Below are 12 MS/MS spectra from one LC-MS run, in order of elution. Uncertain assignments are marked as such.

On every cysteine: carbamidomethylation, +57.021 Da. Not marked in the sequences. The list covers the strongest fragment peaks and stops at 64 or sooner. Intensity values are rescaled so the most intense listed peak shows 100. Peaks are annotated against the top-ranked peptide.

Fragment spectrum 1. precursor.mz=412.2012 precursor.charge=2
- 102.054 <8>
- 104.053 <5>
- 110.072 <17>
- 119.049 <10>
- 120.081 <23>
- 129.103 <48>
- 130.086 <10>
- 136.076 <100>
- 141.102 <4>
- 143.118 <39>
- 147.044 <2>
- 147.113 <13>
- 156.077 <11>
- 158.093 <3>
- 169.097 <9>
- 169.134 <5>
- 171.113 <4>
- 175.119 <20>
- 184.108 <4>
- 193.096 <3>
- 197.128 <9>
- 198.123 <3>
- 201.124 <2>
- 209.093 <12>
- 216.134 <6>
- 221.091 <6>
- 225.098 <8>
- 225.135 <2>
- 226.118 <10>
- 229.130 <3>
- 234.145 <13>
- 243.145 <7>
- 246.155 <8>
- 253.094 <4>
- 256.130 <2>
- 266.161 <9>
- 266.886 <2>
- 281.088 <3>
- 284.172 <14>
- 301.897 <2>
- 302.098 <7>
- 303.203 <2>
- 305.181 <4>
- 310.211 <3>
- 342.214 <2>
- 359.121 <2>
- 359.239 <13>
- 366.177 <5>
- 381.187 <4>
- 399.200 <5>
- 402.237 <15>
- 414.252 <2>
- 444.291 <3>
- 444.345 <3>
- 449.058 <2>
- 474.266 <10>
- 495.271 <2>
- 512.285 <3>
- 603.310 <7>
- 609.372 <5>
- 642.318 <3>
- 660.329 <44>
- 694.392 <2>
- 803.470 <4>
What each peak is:
136.076,immonium Y
660.329,y6
175.119,y1
359.239,y3
474.266,y4
246.155,y2
102.054,immonium E
302.098,internal GED
603.310,y5
221.091,b2
193.096,a2
229.130,y2-NH3
158.093,y1-NH3
642.318,y6-H2O
342.214,y3-NH3
Candidate: YGEDIAR, 0.99
Mods: none; Theoretical neutral mass: 822.3872 Da; Precursor neutral mass: 822.388 Da

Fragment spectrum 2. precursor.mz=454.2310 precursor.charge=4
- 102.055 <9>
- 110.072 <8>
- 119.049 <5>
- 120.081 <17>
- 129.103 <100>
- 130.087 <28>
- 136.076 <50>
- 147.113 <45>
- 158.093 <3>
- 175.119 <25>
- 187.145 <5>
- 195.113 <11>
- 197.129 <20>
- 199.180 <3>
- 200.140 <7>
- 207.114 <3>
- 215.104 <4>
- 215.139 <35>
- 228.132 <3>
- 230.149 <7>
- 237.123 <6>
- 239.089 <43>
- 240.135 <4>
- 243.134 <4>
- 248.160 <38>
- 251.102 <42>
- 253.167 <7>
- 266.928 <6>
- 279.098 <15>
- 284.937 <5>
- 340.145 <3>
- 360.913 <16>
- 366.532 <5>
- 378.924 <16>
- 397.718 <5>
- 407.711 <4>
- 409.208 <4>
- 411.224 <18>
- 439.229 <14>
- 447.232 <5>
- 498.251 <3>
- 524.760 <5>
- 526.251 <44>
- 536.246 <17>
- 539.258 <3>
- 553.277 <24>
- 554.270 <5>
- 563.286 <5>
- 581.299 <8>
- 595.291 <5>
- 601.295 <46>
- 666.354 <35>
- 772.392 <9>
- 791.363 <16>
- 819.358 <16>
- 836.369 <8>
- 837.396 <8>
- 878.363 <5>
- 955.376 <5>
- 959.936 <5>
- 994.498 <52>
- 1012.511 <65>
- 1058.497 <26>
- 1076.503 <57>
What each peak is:
129.103,y1-H2O
1012.511,b9-CH4SO
1076.503,b9
136.076,immonium Y
601.295,b5
147.113,y1
526.251,y4
248.160,y2
130.087,y1-NH3
1058.497,b9-H2O
411.224,y3
102.055,immonium E
230.149,y2-H2O
253.167,b2-NH3
Candidate: IRDTDM[+15.9949]AKEIVDYTK, 0.99
Mods: oxidation on M6; Theoretical neutral mass: 1812.8928 Da; From protein: Flagellin (flaB, A0A0B7GXE1); Precursor neutral mass: 1812.895 Da

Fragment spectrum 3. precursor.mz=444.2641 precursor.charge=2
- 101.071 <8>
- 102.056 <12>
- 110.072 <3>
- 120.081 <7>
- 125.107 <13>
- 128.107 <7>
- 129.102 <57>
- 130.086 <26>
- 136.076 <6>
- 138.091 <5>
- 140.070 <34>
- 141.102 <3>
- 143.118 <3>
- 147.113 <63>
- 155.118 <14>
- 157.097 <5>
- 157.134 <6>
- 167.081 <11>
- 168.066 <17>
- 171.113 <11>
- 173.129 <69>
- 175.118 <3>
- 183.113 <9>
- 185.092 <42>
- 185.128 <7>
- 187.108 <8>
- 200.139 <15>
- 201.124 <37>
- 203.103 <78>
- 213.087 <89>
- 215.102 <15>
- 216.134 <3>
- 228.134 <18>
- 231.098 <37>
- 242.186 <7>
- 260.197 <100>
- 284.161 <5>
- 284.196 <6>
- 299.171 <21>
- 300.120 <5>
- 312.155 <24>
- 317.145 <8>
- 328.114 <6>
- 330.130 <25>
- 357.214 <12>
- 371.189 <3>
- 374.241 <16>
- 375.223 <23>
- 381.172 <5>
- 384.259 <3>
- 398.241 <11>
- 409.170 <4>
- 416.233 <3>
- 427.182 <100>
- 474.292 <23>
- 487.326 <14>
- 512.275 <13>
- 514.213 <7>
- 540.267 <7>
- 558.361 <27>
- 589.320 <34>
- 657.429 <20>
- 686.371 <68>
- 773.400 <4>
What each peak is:
260.197,y2
213.087,b2-H2O
203.103,a2
147.113,y1
129.102,y1-H2O
231.098,b2
558.361,y5
130.086,y1-NH3
312.155,b3-H2O
299.171,internal ALN
657.429,y6
374.241,y3
487.326,y4
357.214,y3-NH3
102.056,immonium E
398.241,internal VALN
242.186,y2-H2O
284.196,internal VAL
Candidate: TEVALNIK, 0.99
Mods: none; Theoretical neutral mass: 886.5124 Da; Precursor neutral mass: 886.514 Da
Likely co-fragmented peptide: LSPDVDLK [z=2] - b2 201.124, y3 375.223, y4 474.292, b5 512.275, y5 589.320, y6 686.371, y7 773.400

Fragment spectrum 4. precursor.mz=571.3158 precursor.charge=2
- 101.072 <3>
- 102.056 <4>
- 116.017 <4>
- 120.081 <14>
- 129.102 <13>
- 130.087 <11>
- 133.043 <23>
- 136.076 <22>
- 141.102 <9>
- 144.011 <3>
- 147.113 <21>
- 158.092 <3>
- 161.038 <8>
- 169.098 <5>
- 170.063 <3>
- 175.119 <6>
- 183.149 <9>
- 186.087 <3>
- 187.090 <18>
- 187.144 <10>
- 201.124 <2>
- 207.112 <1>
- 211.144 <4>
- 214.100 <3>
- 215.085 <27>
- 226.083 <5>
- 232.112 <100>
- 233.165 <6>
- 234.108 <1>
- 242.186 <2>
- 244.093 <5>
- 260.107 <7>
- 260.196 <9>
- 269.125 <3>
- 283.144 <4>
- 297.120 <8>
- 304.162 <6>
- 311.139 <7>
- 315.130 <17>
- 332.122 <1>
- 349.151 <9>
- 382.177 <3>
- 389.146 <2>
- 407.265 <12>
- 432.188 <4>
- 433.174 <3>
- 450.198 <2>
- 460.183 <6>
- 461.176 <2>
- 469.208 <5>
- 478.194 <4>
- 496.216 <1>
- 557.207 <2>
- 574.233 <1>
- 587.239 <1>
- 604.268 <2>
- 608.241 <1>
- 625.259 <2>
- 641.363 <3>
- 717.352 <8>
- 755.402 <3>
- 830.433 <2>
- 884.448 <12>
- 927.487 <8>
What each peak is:
407.265,b4-H2O
187.144,a2
717.352,y6
927.487,y8
304.162,y2
175.119,y1
102.056,immonium E
158.092,y1-NH3
101.072,immonium Q
604.268,y5
830.433,y7
587.239,y5-NH3
Candidate: TIPIIQGDER, 0.90
Mods: none; Theoretical neutral mass: 1140.6139 Da; Precursor neutral mass: 1140.617 Da
Likely co-fragmented peptide: CVENAYFIK [z=2] - y1 147.113, b2 260.107, y2 260.196, b3 389.146, y5 641.363, y6 755.402, y7 884.448

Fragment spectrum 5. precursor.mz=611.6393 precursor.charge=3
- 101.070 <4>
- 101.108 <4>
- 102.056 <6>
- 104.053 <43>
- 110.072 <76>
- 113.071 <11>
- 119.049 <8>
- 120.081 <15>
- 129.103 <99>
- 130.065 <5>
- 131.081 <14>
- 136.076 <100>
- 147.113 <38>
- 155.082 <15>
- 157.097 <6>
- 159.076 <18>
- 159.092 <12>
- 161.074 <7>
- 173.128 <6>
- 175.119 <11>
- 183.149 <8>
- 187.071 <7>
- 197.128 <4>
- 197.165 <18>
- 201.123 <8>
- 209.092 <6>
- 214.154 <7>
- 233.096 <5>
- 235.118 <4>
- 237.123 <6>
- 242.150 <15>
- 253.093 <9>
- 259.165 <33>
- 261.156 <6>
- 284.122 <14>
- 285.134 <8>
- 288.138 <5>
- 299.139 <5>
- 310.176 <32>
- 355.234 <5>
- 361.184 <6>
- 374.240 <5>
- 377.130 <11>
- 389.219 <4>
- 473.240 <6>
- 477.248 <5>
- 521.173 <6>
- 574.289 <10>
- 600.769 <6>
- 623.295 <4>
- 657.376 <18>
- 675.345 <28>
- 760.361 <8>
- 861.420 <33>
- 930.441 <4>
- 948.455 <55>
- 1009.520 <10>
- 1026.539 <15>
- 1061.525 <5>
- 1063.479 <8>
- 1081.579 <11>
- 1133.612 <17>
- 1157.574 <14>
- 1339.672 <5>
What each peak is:
129.103,a2
110.072,immonium H
104.053,immonium M
147.113,y1
657.376,y5
1133.612,y9
284.122,internal EPG
131.081,y2 2+
159.092,immonium W
157.097,b2
261.156,y2
102.056,immonium E
477.248,internal PIEH
374.240,y3
288.138,b3
101.108,immonium K
Candidate: VGMEPGEPIEHPWLNK, 0.90
Mods: none; Theoretical neutral mass: 1831.8927 Da; Precursor neutral mass: 1831.896 Da
Likely co-fragmented peptide: KIQLFHDSGMVTYYK [z=3] - y2 310.176, y3 473.240, y4 574.289, y7 861.420, y8 948.455, b9 1026.539, y9 1063.479, b10 1157.574

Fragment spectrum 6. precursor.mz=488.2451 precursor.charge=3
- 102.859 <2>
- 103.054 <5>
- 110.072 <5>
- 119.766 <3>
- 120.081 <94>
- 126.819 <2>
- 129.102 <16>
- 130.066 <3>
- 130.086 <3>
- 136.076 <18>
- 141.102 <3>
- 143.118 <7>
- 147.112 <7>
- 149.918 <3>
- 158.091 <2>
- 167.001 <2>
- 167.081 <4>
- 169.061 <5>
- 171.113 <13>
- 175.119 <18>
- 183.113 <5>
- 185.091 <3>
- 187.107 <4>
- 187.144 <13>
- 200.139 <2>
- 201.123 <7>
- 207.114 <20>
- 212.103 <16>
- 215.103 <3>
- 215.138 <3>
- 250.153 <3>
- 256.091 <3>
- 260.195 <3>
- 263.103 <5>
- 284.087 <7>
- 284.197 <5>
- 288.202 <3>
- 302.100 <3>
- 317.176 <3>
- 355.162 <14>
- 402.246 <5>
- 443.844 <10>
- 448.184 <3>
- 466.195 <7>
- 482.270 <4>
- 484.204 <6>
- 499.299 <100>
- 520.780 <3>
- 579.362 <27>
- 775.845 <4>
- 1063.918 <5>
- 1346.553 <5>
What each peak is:
499.299,y4
120.081,immonium F
175.119,y1
212.103,internal PN
187.144,internal TI-CO
201.123,internal VT
284.087,b3-H2O
484.204,b5-H2O
183.113,internal VT-H2O
402.246,y3
169.061,b2-H2O
263.103,internal FD
187.107,internal DV-CO
482.270,y4-NH3
288.202,y2
215.138,internal TI
215.103,internal DV
250.153,y4 2+
302.100,b3
158.091,y1-NH3
Candidate: EGDVTISFDPNIR, 0.90
Mods: none; Theoretical neutral mass: 1461.7100 Da; From protein: 5'-nucleotidase, C-terminal domain protein (Modular protein) (FUT82_02800, A0A0B7GW18); Precursor neutral mass: 1461.713 Da

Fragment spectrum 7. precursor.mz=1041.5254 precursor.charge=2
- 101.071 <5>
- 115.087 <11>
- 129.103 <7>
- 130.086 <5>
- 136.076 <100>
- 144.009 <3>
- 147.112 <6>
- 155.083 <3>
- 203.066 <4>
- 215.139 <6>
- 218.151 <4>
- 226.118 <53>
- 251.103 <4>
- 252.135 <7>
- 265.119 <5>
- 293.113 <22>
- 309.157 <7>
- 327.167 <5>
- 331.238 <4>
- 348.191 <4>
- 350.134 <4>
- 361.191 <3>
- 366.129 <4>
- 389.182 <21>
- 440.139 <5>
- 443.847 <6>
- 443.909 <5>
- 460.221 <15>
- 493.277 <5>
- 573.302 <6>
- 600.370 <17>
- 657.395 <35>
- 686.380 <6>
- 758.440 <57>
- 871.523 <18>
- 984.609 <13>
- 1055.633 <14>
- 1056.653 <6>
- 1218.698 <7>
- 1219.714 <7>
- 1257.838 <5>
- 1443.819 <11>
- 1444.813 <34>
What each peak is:
136.076,immonium Y
758.440,y8
226.118,internal PQ
657.395,y7
293.113,internal YE
389.182,internal PQY
871.523,y9
600.370,y6
460.221,internal PQYA
984.609,y10
1443.819,y14
129.103,y1-H2O
1218.698,y12
573.302,internal PQYAL
215.139,internal IT
147.112,y1
327.167,internal TGPA
130.086,y1-NH3
101.071,immonium Q
265.119,internal YE-CO
350.134,internal YEG
366.129,b3
218.151,y2
203.066,b2
348.191,internal YAL
155.083,internal GP
Candidate: SDYEGSPQYALITGPATLAK, 0.99
Mods: none; Theoretical neutral mass: 2081.0317 Da; Precursor neutral mass: 2081.036 Da

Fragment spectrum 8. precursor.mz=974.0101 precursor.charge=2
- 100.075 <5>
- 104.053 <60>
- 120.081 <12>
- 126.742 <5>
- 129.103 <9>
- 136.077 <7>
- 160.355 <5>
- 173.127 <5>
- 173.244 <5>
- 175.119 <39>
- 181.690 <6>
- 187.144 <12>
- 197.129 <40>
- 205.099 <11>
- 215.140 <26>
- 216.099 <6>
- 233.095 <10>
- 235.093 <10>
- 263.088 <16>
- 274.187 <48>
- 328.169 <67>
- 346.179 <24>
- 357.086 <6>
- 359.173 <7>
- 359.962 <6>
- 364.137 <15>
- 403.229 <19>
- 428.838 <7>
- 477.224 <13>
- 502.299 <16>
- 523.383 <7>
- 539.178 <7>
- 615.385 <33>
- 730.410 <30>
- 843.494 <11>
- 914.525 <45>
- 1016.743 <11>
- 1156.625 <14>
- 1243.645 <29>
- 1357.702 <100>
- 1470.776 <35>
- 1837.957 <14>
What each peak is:
1357.702,y12
328.169,b3-H2O
104.053,immonium M
274.187,y2
914.525,y8
197.129,b2-H2O
175.119,y1
1470.776,y13
615.385,y5
730.410,y6
1243.645,y11
215.140,b2
346.179,b3
403.229,y3
263.088,internal MM
502.299,y4
364.137,internal TMM
1156.625,y10
477.224,b4
187.144,a2
205.099,internal TM-CO
843.494,y7
233.095,internal TM
235.093,internal MM-CO
359.173,internal MLN
Candidate: LTMMLNSNQALDIVEVR, 0.99
Mods: none; Theoretical neutral mass: 1945.9965 Da; From protein: Sugar ABC transporter substrate-binding protein (FUT82_05780, A0AAE6M7A2); Precursor neutral mass: 1946.006 Da

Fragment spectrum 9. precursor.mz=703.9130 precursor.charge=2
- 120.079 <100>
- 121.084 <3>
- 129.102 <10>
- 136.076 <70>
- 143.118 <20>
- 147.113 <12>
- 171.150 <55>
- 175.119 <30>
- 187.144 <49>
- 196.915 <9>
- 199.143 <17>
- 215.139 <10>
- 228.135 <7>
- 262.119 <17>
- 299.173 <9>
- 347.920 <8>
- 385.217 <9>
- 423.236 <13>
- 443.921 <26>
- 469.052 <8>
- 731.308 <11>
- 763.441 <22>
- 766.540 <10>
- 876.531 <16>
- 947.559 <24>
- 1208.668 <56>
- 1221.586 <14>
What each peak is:
120.079,immonium F
1208.668,y10
171.150,a2
187.144,internal LT-CO
175.119,y1
947.559,y8
763.441,y6
262.119,internal FN
199.143,b2
876.531,y7
423.236,y3
215.139,internal LT
228.135,internal IN
121.084,immonium F isotope
Candidate: VVFNAINILTFR, 0.99
Mods: none; Theoretical neutral mass: 1405.8082 Da; From protein: ABC transporter permease (FUT82_05590, A0A0B7H2G6); Precursor neutral mass: 1405.811 Da

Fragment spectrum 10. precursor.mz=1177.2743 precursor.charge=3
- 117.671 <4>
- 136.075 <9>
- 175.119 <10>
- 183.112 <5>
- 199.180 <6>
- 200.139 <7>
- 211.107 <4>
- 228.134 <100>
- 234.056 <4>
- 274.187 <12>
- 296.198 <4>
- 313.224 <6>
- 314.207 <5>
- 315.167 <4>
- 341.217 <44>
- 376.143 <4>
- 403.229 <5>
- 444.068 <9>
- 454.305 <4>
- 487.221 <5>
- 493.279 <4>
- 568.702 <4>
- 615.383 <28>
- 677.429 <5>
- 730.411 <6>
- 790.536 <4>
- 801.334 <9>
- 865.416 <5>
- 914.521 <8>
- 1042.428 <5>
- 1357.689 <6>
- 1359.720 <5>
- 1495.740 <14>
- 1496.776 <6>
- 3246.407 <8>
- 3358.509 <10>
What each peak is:
228.134,b2
341.217,b3
615.383,y5
274.187,y2
175.119,y1
136.075,immonium Y
914.521,y8
200.139,a2
730.411,y6
313.224,a3
1357.689,y12
487.221,internal PPYE
403.229,y3
314.207,internal LIS
315.167,internal LNS
454.305,b4
211.107,b2-NH3
296.198,internal LIS-H2O
Candidate: INLISPPYEQADNKLTMMLNSNQALDIVEVR, 0.90
Mods: none; Theoretical neutral mass: 3528.7956 Da; From protein: Sugar ABC transporter substrate-binding protein (FUT82_05780, A0AAE6M7A2); Precursor neutral mass: 3528.801 Da

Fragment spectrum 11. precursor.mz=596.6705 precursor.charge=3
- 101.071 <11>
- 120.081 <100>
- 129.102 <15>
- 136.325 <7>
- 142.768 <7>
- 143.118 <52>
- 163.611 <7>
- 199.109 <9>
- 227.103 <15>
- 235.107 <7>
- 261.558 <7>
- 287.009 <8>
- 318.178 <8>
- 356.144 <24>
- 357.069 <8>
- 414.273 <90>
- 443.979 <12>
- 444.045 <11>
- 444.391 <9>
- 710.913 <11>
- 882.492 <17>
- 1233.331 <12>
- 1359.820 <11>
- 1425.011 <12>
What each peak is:
120.081,immonium F
414.273,y4
143.118,a2
356.144,internal PEE
882.492,y8
227.103,internal PE
129.102,y1-H2O
101.071,immonium Q
199.109,internal PE-CO
318.178,b3
235.107,internal SF
Candidate: GIFLSFQIPEEIPGLK, 0.60
Precursor neutral mass: 1786.990 Da

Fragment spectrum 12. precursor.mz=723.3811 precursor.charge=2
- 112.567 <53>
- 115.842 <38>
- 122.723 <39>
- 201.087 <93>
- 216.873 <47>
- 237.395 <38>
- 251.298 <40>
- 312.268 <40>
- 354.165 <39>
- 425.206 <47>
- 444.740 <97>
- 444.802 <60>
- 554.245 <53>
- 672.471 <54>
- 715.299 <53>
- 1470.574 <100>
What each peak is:
554.245,b5
425.206,b4
354.165,b3
Candidate: [-17.0265]-QELAEVLFGSGVIT, 0.60
Precursor neutral mass: 1444.748 Da

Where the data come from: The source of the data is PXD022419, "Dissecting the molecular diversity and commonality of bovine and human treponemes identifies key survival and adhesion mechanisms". The sample: material: cell pellet. Enzyme used for proteolysis: trypsin. Tandem mass spectra were obtained on Q Exactive.